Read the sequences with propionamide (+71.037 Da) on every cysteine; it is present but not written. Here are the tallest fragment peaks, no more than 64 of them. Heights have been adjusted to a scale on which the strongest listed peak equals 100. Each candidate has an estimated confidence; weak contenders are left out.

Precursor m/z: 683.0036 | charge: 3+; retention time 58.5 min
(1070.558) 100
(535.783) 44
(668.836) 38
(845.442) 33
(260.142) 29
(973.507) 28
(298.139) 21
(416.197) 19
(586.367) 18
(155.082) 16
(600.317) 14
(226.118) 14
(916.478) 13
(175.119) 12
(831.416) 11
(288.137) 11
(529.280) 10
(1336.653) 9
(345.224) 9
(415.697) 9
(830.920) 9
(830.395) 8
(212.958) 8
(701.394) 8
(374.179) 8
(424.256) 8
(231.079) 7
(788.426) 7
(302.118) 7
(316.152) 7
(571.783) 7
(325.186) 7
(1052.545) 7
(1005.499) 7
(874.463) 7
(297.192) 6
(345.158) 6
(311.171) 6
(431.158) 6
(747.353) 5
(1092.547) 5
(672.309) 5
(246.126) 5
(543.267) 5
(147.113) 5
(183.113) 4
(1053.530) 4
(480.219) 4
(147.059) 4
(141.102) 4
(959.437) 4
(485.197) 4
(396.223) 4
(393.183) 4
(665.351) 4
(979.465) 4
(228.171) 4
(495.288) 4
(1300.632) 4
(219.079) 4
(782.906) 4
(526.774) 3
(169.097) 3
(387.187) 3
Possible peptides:
- CIGAIAM[Oxidation]TEPGAGSDLQGIR	almost certain
Calculated mass: 2045.9874 Da
Bond coverage: 15 of 19
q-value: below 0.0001
Source protein: Long-chain specific acyl-CoA dehydrogenase, mitochondrial (ACADL, A0AAA9U0U6)
Taxon: Bos taurus
Precursor neutral mass: 2045.989 Da
Residues whose order the peaks leave open: C1-I2, T8-E9, L16-Q17, G18-I19
Peak assignments:
(1070.558) 100 y(11)
(535.783) 44 y(11)++
(668.836) 38 n/a
(845.442) 33 y(8)
(260.142) 29 a(2)
(973.507) 28 y(10)
(298.139) 21 internal SDL-H2O
(416.197) 19 b(4)
(586.367) 18 y(5)
(155.082) 16 internal PG
(600.317) 14 b(6)
(226.118) 14 internal PGA
(916.478) 13 y(9)
(175.119) 12 y(1)
(831.416) 11 n/a
(288.137) 11 b(2)
(529.280) 10 b(5)
(1336.653) 9 n/a
(345.224) 9 y(3)
(415.697) 9 n/a
(830.920) 9 n/a
(830.395) 8 b(8)-H2O
(212.958) 8 n/a
(701.394) 8 y(6)
(374.179) 8 n/a
(424.256) 8 n/a
(231.079) 7 n/a
(788.426) 7 y(7)
(302.118) 7 n/a
(316.152) 7 internal SDL
(571.783) 7 n/a
(325.186) 7 n/a
(1052.545) 7 y(11)-H2O
(1005.499) 7 n/a
(874.463) 7 n/a
(297.192) 6 n/a
(345.158) 6 b(3)
(311.171) 6 n/a
(431.158) 6 n/a
(747.353) 5 b(7)
(1092.547) 5 n/a
(672.309) 5 n/a
(246.126) 5 n/a
(543.267) 5 n/a
(147.113) 5 n/a
(183.113) 4 n/a
(1053.530) 4 y(11)-NH3
(480.219) 4 n/a
(147.059) 4 a(1)
(141.102) 4 n/a
(959.437) 4 b(9)-H2O
(485.197) 4 internal PGAGSD
(396.223) 4 n/a
(393.183) 4 n/a
(665.351) 4 n/a
(979.465) 4 n/a
(228.171) 4 n/a
(495.288) 4 n/a
(1300.632) 4 n/a
(219.079) 4 internal AM[Oxidation]
(782.906) 4 n/a
(526.774) 3 y(11)-H2O++
(169.097) 3 n/a
(387.187) 3 n/a

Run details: In terms of species, the sample is from Bos taurus. Recorded for this sample: strain: German Holstein; material: kidney cortex and medulla; medium: total mixed ration, 15% crude protein. Digestion protease: trypsin. The experiment used Q Exactive HF as its mass spectrometer.